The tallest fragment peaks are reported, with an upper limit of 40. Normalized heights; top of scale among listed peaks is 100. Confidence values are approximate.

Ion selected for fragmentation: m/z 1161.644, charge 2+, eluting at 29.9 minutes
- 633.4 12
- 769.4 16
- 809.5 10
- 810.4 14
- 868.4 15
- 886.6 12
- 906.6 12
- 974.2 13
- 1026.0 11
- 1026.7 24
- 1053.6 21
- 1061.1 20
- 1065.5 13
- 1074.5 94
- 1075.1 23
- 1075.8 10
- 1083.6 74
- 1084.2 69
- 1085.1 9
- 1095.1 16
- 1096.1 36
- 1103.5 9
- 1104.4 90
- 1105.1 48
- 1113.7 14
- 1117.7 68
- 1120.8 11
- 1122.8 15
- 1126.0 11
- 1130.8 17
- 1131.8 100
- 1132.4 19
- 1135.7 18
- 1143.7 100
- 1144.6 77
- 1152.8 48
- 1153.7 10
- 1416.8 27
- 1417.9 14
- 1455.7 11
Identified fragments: 769.4 = y6; 906.6 = y7; 1104.4 = y18++; 1152.8 = parent-H2O++; 1416.8 = b12; 1417.9 = b12 isotope
Candidate peptides:
1. DHIILRPQEISNHPEVIRR, probability 60%

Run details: The specimen is from Cutibacterium granulosum DSM 20700. Digested with trypsin. How were the spectra acquired? On Orbitrap Fusion Lumos, using CID. Expect fragment mass errors of up to 0.5 m/z.